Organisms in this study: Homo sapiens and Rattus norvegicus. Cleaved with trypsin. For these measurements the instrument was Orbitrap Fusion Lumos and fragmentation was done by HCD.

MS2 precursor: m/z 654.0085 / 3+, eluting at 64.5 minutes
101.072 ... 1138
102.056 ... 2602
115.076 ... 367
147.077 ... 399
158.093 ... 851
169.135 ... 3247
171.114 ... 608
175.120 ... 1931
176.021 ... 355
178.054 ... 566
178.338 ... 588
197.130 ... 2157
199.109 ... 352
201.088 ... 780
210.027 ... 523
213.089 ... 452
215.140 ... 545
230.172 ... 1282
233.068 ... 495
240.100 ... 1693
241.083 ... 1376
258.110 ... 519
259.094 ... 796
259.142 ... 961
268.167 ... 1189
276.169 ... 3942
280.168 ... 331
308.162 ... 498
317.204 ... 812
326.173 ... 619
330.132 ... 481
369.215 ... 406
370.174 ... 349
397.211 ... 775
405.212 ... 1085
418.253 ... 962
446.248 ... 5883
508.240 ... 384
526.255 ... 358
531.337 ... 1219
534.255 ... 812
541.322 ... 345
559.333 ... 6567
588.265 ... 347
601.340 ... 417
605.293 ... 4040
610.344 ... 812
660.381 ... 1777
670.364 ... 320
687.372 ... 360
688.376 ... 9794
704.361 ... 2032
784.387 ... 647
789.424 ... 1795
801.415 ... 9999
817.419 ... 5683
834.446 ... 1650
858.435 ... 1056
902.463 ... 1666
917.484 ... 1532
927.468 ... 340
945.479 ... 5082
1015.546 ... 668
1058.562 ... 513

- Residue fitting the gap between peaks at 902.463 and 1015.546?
  Taking the difference yields 113.083, in agreement with leucine or isoleucine (L/I), residue mass 113.084.

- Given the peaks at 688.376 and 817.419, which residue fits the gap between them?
  Spacing 129.043 -> glutamate (E), residue mass 129.043.

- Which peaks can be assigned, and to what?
  175.12 y1 +R
276.17 y2 +T
405.21 y3 +E
534.26 y4 +E
605.29 y5 +A
704.36 y6 +V
801.42 y7 +P
902.46 y8 +T
1015.55 y9 +L
317.20 b1 +[TMT6plex]-S
446.25 b2 +E
559.33 b3 +L
688.38 b4 +E
817.42 b5 +E
945.48 b6 +Q
1058.56 b7 +L
158.09 y1-NH3
259.14 y2-NH3
588.27 y5-NH3
784.39 y7-NH3
541.32 b3-H2O
670.36 b4-H2O
927.47 b6-H2O
418.25 a2
531.34 a3
660.38 a4
789.42 a5
917.48 a6
169.14 PV-CO internal
171.11 VA internal
197.13 PV internal
199.11 TP internal
201.09 AE internal
215.14 LT internal
240.10 EQ-H2O internal
241.08 EE-H2O internal
258.11 EQ internal
259.09 EE internal
268.17 PVA internal
330.13 AEE internal
369.22 TPVA internal
397.21 PVAE internal
526.26 PVAEE internal
101.07 imm Q
102.06 imm E
230.17 whole tag

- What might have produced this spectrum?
  [TMT6plex]-SELEEQLTPVAEETR (99%)

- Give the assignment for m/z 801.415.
  The annotation at m/z 801.415 is y7, which stands for the last 7 residues (PVAEETR), charge 1+.

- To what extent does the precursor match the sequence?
  Theoretical m/z 654.0073; mass error +1.9 ppm.

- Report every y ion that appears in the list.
  y1, y2, y3, y4, y5, y6, y7, y8 and y9.